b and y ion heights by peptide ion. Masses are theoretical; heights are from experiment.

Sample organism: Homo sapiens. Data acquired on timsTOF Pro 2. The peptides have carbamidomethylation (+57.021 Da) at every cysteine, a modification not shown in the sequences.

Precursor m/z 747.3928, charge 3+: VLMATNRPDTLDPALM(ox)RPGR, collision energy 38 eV
213.160,84 b2;457.255,98 y8(2+);621.835,100 y11(2+)
748.382,94 b14(2+);786.429,52 b7;913.504,20 y8
998.509,61 b9;1327.667,43 b12

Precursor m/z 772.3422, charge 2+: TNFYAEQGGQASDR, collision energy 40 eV
363.166,83 b3;377.178,50 y3;448.215,74 y4
526.230,43 b4;633.295,57 y6;690.317,100 y7
726.309,32 b6;818.375,59 y8;947.418,74 y9
1018.455,62 y10;1181.518,41 y11;1328.587,31 y12

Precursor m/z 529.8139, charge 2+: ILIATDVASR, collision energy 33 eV
227.175,57 b2;340.259,42 b3;432.257,41 y4
547.283,42 y5;648.331,99 y6;719.368,100 y7
832.452,98 y8;945.536,22 y9